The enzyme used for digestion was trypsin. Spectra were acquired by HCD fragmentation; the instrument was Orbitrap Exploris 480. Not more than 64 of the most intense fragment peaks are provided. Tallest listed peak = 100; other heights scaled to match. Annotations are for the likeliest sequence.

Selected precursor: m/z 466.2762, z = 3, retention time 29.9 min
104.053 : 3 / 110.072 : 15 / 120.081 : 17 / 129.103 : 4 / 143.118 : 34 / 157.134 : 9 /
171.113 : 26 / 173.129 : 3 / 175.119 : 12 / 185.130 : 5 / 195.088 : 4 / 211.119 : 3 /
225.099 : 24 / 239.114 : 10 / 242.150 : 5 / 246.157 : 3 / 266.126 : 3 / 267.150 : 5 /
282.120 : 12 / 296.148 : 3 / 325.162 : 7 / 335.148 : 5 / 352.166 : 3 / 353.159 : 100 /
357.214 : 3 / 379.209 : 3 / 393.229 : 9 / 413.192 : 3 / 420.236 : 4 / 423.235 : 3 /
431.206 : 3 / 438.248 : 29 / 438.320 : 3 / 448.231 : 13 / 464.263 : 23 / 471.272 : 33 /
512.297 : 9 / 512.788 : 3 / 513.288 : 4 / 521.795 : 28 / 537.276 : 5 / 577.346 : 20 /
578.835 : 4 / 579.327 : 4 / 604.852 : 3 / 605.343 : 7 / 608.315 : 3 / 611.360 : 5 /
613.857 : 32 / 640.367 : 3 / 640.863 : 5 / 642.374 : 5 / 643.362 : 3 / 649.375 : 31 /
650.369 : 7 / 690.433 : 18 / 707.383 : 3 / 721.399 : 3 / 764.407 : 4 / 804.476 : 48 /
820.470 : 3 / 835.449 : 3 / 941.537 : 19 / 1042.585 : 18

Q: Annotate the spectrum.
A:
110.072 Imm-H
120.081 Imm-F
143.118 a2
157.134 int(AI-CO)
171.113 b2
175.119 y1
185.130 int(AI)
211.119 int(TH-CO)
239.114 int(TH)
242.150 b3
246.157 y2
335.148 int(THN-H2O)
353.159 int(THN)
357.214 int(AAIT)
393.229 y3
423.235 int(AITH)
464.263 y4
471.272 y8^2+
512.788 y9-H2O^2+
513.288 y9-H2O^2+ iso1
521.795 y9^2+
577.346 y5
604.852 y11-H2O^2+
605.343 y11-NH3^2+
613.857 y11^2+
640.367 y12-H2O^2+
640.863 y12-NH3^2+
649.375 y12^2+
690.433 y6
707.383 b7
804.476 y7
820.470 b8
941.537 y8
1042.585 y9

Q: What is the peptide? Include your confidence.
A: VAAITHNLLAFAR (99%)

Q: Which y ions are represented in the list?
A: y1, y2, y3, y4, y5, y6, y7, y8, y9, y11 and y12.